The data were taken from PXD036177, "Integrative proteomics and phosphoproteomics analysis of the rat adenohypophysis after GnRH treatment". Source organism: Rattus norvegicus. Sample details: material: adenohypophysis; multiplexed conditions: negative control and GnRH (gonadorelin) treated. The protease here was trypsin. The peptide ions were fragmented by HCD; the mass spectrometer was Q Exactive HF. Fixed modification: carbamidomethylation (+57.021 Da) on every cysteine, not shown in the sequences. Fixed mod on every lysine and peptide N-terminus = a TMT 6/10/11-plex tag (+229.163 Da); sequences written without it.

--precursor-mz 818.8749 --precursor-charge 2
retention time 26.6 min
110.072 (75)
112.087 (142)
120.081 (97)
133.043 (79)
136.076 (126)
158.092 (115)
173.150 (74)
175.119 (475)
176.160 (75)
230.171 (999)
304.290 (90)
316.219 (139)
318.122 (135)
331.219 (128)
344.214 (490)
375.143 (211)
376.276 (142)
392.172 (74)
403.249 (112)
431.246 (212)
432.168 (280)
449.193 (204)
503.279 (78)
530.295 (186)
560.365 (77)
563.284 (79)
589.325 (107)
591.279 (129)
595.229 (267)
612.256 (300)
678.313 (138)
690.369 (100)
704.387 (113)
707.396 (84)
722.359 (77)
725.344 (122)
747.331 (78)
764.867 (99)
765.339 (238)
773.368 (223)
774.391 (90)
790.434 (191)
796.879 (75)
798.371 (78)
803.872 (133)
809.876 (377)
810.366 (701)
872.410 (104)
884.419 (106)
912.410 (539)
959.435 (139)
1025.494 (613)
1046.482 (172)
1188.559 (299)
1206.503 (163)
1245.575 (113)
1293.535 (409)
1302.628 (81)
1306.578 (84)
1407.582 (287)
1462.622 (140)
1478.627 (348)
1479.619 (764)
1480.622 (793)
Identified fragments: 112.087 R-NH3 immonium; 120.081 F immonium; 133.043 C(cam) immonium; 136.076 Y immonium; 158.092 y(1)-NH3; 175.119 y(1); 230.171 cleaved tag; 316.219 a(1); 318.122 y(2)-NH3; 344.214 b(1); 375.143 y(3)-NH3; 392.172 y(3); 403.249 a(2); 431.246 b(2); 432.168 y(4)-NH3; 449.193 y(4); 563.284 a(3); 591.279 b(3); 595.229 y(5)-NH3; 612.256 y(5); 678.313 b(4); 725.344 y(6); 747.331 b(5)-H2O; 765.339 b(5); 809.876 prec-H2O++; 810.366 prec-NH3++; 872.410 y(7); 884.419 a(6); 912.410 b(6); 959.435 y(8); 1025.494 b(7); 1046.482 y(9); 1188.559 b(8); 1206.503 y(10); 1245.575 b(9); 1293.535 y(11); 1462.622 b(11)
Match: NSCSSFIYGGCR (confident, 99%)
Theoretical neutral mass: 1635.7337 Da | Share of listed intensity explained: 66% | Bond coverage: 10 of 11 | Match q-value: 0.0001 | Protein match: Kunitz-type protease inhibitor 2 (Spint2, G3V8S0) | Residues: 162-173 | Organism: Rattus norvegicus | Neutral mass: 1635.735 Da | Order not shown by the fragments: G10-C11